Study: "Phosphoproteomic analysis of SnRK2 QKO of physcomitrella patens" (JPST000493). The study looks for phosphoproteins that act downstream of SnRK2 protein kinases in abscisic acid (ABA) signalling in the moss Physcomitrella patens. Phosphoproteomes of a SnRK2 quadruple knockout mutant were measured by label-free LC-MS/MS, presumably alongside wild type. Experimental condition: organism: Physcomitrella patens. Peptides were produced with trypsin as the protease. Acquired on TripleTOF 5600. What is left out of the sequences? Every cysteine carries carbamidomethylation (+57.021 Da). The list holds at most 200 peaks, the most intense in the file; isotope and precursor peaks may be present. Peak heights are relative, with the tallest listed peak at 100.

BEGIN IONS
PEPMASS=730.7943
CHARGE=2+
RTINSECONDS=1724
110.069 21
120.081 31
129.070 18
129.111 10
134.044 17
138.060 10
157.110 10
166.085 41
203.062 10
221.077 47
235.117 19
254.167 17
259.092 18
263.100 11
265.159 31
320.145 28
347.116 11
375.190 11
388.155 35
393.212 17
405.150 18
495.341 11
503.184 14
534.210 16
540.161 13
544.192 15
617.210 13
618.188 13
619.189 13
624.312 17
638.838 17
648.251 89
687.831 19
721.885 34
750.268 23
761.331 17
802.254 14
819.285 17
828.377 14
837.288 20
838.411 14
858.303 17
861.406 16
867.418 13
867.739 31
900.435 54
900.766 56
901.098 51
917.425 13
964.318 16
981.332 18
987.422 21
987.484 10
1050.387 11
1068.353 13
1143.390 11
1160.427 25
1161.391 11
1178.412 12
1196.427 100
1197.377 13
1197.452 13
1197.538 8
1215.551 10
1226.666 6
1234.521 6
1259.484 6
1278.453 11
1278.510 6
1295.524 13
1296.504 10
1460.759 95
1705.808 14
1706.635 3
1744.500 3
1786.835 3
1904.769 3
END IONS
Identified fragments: 120.081 is imm F | 166.085 is y1 | 259.092 is b2 | 265.159 is y2 | 347.116 is int DSGS | 388.155 is b3-H2O | 393.212 is y3 | 503.184 is b4-H2O | 617.210 is b5-H2O | 750.268 is b6 | 819.285 is b7-H2O | 837.288 is b7 | 964.318 is b9-NH3 | 981.332 is b9 | 1068.353 is b10 | 1178.412 is b11-H2O | 1196.427 is b11 | 1278.453 is b12-NH3 | 1295.524 is b12
Plausible peptides:
  EEFDNDSGSSQVF, probability 99%
Modifications: none; Formula: C61H85N15O27; Calculated mass: 1459.5739 Da; Precursor error: +0.1 ppm; Matched intensity: 29%; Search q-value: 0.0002; Precursor neutral mass: 1459.574 Da; Residues whose order the peaks leave open: F3-D6, G8-S9